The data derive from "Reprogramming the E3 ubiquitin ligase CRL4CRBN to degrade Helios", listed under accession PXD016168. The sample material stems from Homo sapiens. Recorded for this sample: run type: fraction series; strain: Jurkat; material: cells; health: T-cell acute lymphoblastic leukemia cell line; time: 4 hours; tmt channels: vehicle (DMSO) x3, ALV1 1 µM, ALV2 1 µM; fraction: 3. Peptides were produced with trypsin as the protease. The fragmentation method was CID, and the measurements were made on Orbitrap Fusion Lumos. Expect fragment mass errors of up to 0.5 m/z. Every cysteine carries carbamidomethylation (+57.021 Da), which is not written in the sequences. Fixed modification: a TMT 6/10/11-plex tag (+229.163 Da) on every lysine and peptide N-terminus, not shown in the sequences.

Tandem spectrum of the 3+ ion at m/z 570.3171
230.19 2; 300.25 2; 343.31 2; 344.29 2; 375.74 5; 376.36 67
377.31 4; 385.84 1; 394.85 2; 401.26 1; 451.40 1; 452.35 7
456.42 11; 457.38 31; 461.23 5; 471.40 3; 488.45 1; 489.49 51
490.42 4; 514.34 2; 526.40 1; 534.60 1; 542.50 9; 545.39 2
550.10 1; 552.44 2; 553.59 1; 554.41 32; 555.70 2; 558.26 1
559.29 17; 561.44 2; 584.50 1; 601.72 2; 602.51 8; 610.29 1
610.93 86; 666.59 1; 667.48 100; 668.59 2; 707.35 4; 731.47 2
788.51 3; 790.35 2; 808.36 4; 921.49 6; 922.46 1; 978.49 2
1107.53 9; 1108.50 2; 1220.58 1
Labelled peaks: y1 +K = 376.36, y2 +L = 489.49, y3 +L = 602.51, y5 +GE = 788.51, b4 = 707.35, b5 +T = 808.36, b6 +L = 921.49, b6 2+ = 461.23, b7 +G = 978.49, b8 +E = 1107.53, b8 2+ = 554.41, b9 2+ +L = 610.93, b10 2+ +L = 667.48, y2-H2O = 471.40, b6-H2O 2+ = 452.35, b3-NH3 or y8-NH3 2+ = 559.29, y1 isotope = 377.31, y2 isotope = 490.42, b6 isotope = 922.46, b8 isotope = 1108.50
Interpretation: CEGMTLGELLK, 0.99
Monoisotopic mass: 1707.9305 Da; Precursor mass error: -0.6 ppm; Protein: Sp110 nuclear body protein (SP110, Q9HB58); Position in protein: 520-530; Taxon: Homo sapiens; Precursor neutral mass: 1707.929 Da; Order not fixed by the main ion series: C1-M4